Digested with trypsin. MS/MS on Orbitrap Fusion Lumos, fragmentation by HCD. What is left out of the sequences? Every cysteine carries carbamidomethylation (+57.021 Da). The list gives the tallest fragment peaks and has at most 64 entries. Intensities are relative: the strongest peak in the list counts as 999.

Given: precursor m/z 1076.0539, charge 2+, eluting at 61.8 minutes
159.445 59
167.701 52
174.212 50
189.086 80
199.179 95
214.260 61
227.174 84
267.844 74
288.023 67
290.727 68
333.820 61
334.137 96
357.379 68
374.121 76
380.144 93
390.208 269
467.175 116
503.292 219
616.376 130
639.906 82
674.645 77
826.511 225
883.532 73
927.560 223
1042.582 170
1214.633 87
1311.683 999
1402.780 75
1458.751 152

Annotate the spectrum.
y4 390.208, y5 +I 503.292, y6 +I 616.376, y8 +PI 826.511, y9 +T 927.560, y10 +D 1042.582, y12 +GD 1214.633, y13 +P 1311.683, y14 +F 1458.751, b2 +LL 227.174, a2 199.179, internal ST 189.086, internal TYD 380.144, internal STYD 467.175

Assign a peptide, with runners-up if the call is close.
LLSTYDFPGDDTPIIIGSAR
Probability: 99%
Runners-up: none

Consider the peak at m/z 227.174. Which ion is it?
The ion observed at m/z 227.174 is b2. It represents the first 2 residues (LL), charge 1+.